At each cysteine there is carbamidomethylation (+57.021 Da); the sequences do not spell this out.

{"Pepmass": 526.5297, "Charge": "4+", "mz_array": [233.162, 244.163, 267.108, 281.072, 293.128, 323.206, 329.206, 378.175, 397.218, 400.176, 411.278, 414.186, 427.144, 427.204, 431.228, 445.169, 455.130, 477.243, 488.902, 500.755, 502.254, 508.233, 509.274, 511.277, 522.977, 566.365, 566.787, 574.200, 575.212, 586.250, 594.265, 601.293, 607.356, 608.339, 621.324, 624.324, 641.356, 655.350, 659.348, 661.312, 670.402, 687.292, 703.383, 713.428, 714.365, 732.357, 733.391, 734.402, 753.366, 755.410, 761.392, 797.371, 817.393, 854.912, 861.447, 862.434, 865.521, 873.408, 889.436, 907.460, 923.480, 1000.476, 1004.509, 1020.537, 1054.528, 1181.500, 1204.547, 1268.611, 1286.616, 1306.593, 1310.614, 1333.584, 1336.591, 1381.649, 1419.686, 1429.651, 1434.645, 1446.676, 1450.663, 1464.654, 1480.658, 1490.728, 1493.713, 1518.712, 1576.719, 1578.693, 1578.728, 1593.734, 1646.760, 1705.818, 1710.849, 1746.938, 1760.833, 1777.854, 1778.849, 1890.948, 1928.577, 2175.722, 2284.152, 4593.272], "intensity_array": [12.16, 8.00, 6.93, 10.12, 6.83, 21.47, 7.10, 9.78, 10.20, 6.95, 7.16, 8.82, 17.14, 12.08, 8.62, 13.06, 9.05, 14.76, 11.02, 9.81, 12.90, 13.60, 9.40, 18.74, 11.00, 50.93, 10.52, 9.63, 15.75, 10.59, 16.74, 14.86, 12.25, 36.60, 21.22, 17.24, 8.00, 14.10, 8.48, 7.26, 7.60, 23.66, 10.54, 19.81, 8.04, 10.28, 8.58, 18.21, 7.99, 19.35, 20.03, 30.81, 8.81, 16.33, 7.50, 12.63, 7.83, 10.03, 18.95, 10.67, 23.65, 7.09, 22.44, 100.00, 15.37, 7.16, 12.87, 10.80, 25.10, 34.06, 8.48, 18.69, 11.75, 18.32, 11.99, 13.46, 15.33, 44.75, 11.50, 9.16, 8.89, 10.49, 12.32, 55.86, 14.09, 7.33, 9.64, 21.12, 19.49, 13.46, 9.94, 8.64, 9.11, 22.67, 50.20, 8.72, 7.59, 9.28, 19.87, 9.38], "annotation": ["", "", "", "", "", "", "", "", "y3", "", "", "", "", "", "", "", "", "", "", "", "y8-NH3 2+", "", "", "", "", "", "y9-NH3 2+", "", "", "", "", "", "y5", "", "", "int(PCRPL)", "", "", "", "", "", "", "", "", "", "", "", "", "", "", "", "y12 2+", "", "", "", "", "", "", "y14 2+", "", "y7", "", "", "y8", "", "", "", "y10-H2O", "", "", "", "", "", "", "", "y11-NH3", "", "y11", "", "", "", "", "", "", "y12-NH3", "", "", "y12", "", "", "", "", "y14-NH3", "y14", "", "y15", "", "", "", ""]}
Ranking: {"VLLALFCHEPCRPLHQL": "high, 99%"}
Calculated monoisotopic mass: 2102.0918 Da; Mass error: -1.0 ppm; Share of listed intensity explained: 24%; Cleavages seen: 8 of 16; Organism: Mus musculus; Observed mass: 2102.090 Da; Termini: one end was not made by the enzyme; Stretches of unproven order: V1-L2, A4-L5, C7-E9, C11-R12, P13-L14, H15-L17

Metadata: Sample species: Mus musculus. Recorded for this sample: treatment: proximity-dependent biotinylation of Lima1 interactors; extract: anti-biotin antibody enrichment of biotinylated peptides. Proteins were digested with trypsin. The instrument in this experiment was timsTOF Pro. The software merged each recognised isotope cluster into one peak at charge 1.